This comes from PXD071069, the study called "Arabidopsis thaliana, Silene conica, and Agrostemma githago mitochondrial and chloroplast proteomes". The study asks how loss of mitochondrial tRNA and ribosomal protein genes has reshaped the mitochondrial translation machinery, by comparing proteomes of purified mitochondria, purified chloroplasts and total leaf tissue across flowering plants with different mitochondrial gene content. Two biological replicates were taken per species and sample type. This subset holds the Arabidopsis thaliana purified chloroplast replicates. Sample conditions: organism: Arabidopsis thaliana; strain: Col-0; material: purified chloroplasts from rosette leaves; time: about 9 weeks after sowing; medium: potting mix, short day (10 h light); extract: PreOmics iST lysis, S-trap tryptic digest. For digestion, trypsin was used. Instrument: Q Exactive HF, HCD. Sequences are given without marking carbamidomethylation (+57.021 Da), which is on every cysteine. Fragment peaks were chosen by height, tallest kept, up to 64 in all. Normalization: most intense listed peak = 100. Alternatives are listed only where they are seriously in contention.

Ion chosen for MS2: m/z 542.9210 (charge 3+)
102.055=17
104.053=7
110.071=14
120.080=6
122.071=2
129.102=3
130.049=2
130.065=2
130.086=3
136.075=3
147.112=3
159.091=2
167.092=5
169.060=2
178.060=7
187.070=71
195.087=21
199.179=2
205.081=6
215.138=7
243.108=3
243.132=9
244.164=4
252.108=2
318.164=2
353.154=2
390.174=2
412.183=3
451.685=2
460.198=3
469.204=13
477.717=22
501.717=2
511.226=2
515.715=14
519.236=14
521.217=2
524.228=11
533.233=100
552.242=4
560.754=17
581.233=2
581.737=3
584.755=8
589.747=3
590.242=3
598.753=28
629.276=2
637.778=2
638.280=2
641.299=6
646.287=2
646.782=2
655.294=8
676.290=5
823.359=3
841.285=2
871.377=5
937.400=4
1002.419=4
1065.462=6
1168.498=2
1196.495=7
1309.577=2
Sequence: GHGTWHFNQMLLEG (0.99)
Modified residues: none
Chemical formula: C73H103N21O20S
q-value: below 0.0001
Precursor neutral mass: 1625.741 Da
Order taken from the database: G1-H2, W5-H6, E13-G14
Fragment ions:
102.055 → immonium E
104.053 → immonium M
110.071 → immonium H
120.080 → immonium F
159.091 → immonium W
167.092 → a2+
187.070 → y2-H2O+
195.087 → b2+
205.081 → y2+
215.138 → int. LE-CO
243.108 → int. NQ
243.132 → int. LE
252.108 → b3+
318.164 → y3+
353.154 → b4+
390.174 → int. FNQ
412.183 → b7++
460.198 → b8-H2O++
469.204 → b8++
521.217 → b5-H2O+
524.228 → b9-H2O++
533.233 → b9++
589.747 → b10-H2O++
590.242 → b10-NH3++
598.753 → b10++
646.287 → b11-H2O++
646.782 → b11-NH3++
655.294 → b11++
676.290 → b6+
823.359 → b7+
937.400 → b8+
1065.462 → b9+
1168.498 → a10+
1196.495 → b10+
1309.577 → b11+